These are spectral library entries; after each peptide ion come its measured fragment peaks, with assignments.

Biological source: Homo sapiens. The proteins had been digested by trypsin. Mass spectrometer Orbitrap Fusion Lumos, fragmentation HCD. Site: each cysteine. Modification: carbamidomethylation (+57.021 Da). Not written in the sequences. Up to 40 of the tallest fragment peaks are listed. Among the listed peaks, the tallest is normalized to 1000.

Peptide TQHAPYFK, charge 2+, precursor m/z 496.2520
120.081 (278) immonium F
127.086 (121)
129.102 (824) y1-H2O
130.086 (292) y1-NH3
136.076 (231) immonium Y
147.112 (493) y1
155.081 (219)
173.128 (125)
175.119 (222)
195.076 (194)
209.102 (147) int(HA)
212.102 (175) b2-H2O
213.086 (117) b2-NH3
230.113 (413) b2
294.181 (288) y2
367.173 (264) b3
381.700 (644) y6++
416.227 (129)
421.220 (220)
430.226 (364)
436.725 (119)
437.220 (145) y7-NH3++
438.206 (284) b4
474.257 (122)
486.741 (143)
487.259 (142)
487.753 (153)
554.297 (831) y4
625.332 (426) y5
667.325 (124)
679.837 (109)
680.346 (120)
695.339 (331)
698.323 (113) b6
705.365 (111)
744.382 (117)
745.399 (109)
762.393 (1000) y6
845.393 (106) b7
859.444 (150)
Est. probability: 0.99

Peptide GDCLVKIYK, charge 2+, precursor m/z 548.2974
120.081 (431)
127.050 (133)
129.102 (1000) y1-H2O
130.086 (306) y1-NH3
133.043 (264) immonium C(cam)
136.076 (825) immonium Y
143.118 (167)
147.113 (653) y1
149.130 (95)
167.085 (440)
173.056 (151) b2
173.129 (142)
175.119 (276)
185.164 (257)
187.143 (132)
288.204 (142)
292.162 (108)
310.176 (479) y2
333.085 (493) b3
355.161 (168)
423.264 (171) y3
446.171 (147) b4
462.272 (776) y7++
474.231 (95)
519.786 (148) y8++
539.290 (211) p-H2O++
545.238 (204) b5
551.355 (324) y4
625.319 (103)
650.422 (578) y5
651.434 (151)
652.302 (339)
763.508 (356) y6
768.402 (103) b7-H2O
780.363 (145)
786.415 (355) b7
804.407 (98)
923.541 (223) y7
949.480 (212) b8
950.472 (97)
Est. probability: 0.99

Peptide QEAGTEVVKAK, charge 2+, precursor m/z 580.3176
129.102 (206) y1-H2O
130.086 (35) y1-NH3
147.113 (88) y1
149.044 (29)
175.118 (48)
200.138 (34) y2-H2O
212.102 (28)
213.086 (27)
218.149 (108) y2
230.113 (85) a2
240.097 (43) b2-H2O
241.081 (60) b2-NH3
258.108 (104) b2
312.118 (48) b3-NH3
329.144 (35) b3
346.244 (110) y3
416.249 (33) y8++
445.314 (79) y4
451.769 (62) y9++
452.176 (47)
470.182 (37) b5-NH3
476.002 (49)
498.263 (37) b10-H2O++
507.271 (30) b10++
530.818 (63)
544.379 (66) y5
562.309 (106)
562.804 (154)
571.314 (891) p-H2O++
571.809 (1000) p-NH3++
599.234 (32) b6-NH3
673.422 (77) y6
697.313 (26) b7-H2O
698.302 (34) b7-NH3
774.474 (55) y7
796.382 (53) b8-H2O
831.493 (123) y8
902.529 (232) y9
924.474 (29) b9-H2O
1031.569 (38) y10
Est. probability: 0.99

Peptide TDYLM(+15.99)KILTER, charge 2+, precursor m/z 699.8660
120.081 (132)
129.102 (111)
133.086 (199)
136.076 (231) immonium Y
147.113 (38)
167.085 (623)
175.119 (146) y1
177.111 (49)
199.180 (44)
202.082 (50)
216.098 (82)
217.081 (89) b2
249.159 (47)
276.137 (52) int(M(+15.99)K)
329.181 (47)
380.145 (241) b3
405.210 (104) y3
478.298 (37) y8-CH4SO++
493.229 (50) b4
510.298 (89) y8++
518.292 (186) y4
559.832 (191) y9-CH4SO++
591.830 (443) y9++
631.377 (228) y5
632.371 (42)
649.343 (63) y10++
658.861 (53)
667.868 (1000) p-CH4SO++
690.865 (97) p-H2O++
691.357 (58) p-NH3++
759.472 (227) y6
808.466 (43)
842.507 (220) y7-CH4SO
881.445 (57) b7
906.505 (195) y7
955.568 (118)
1019.593 (87) y8
1020.576 (37)
1118.645 (46)
1182.671 (57)
Est. probability: 0.99